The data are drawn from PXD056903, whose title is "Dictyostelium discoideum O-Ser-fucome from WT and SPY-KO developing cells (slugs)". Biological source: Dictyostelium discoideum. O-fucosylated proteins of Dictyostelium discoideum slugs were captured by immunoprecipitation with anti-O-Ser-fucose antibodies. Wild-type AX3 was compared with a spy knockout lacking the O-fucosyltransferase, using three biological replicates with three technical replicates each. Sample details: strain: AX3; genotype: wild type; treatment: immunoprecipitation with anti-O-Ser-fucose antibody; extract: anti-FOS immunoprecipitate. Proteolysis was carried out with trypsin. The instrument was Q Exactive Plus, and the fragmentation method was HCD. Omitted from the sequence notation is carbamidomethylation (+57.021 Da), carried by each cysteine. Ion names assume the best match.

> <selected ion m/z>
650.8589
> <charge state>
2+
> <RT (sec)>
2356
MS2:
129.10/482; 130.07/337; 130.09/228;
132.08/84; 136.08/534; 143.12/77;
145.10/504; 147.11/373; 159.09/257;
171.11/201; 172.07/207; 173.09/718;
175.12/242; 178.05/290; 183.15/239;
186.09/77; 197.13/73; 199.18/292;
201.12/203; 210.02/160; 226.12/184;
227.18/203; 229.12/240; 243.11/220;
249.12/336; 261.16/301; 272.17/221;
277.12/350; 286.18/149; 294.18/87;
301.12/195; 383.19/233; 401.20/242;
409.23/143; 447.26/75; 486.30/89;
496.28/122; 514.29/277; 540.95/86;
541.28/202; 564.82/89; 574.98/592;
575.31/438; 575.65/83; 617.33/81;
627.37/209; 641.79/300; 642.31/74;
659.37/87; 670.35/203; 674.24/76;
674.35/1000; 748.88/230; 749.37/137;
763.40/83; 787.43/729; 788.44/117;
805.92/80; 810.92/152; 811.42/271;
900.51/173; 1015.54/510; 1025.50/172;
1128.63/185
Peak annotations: [(147.11, "y1"), (261.16, "y2"), (617.33, "y5"), (674.35, "y6"), (787.43, "y7"), (900.51, "y8"), (1015.54, "y9"), (1128.63, "y10"), (564.82, "y10^2"), (173.09, "b2"), (286.18, "b3"), (401.20, "b4"), (514.29, "b5"), (627.37, "b6"), (129.10, "y1-H2O"), (130.09, "y1-NH3"), (383.19, "b4-H2O"), (145.10, "a2"), (301.12, "int(GDQ)")]
Best match: TAIDLLGDQLNK (confidence 99%)
Modified residues: none | Molecular formula: C56H97N15O20 | Calculated mass: 1299.7034 Da | Matched intensity: 43% | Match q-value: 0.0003 | Protein match: Uncharacterized protein (DDB_G0291896, Q54DZ8) | Position in protein: 329-340 | Organism: Dictyostelium discoideum | Stretches of unproven order: T1-A2, D8-L10